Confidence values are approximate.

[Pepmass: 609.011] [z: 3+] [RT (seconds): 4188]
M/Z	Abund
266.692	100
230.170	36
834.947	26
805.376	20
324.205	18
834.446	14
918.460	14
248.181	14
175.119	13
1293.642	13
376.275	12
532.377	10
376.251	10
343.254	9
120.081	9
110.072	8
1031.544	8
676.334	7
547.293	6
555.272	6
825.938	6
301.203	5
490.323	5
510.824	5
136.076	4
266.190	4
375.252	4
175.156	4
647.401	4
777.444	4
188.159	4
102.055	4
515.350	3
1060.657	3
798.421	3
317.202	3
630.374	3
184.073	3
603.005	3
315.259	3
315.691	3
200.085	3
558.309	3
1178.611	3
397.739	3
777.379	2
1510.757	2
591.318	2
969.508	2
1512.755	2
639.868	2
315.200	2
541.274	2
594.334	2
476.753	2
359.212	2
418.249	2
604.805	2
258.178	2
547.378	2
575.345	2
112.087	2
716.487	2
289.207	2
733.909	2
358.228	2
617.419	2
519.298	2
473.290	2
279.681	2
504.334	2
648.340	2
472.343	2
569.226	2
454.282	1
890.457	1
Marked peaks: y1 +R = 175.119, y2 +K[+229.1629] = 532.377, y2++ = 266.692, y3 +N[+0.9840] = 647.401, y3++ = 324.205, y4++ +F = 397.739, y5++ +L = 454.282, y6++ +L = 510.824, y7++ +E = 575.345, y8++ +E = 639.868, b1 +[+229.1629]-S = 317.202, b2 +T = 418.249, b3 +E = 547.293, b4 +E = 676.334, b5 +E = 805.376, b6 +L = 918.460, b7 +L = 1031.544, b8 +F = 1178.611, b9 +N[+0.9840] = 1293.642, y2-NH3 = 515.350, y2-NH3++ = 258.178, y3-NH3 = 630.374, y3-NH3++ = 315.691, y4-NH3 = 777.444, a1 = 289.207, a3 = 519.298, a4 = 648.340, a5 = 777.379, precursor-H2O+++ = 603.005, internal N[+0.9840]K[+229.1629] = 473.290, E immonium = 102.055, R-NH3 immonium = 112.087, F immonium = 120.081, cleaved tag = 230.170
Shortlist:
* [+229.1629]-STEEELLFN[+0.9840]K[+229.1629]R (confidence 99%)
Formula: C75[13C]8H135N17[15N]2O26
Monoisotopic mass: 1824.0035 Da
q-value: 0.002
Source protein: Protein DOP1 homolog PFC0245c (PFC0245c, O97239)
Position in protein: 1423-1433
Taxon: Plasmodium falciparum
Stretches of unproven order: none

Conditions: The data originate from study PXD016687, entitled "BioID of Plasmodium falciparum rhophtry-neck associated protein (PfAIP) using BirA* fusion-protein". Species sampled: Plasmodium falciparum. Enzyme: trypsin.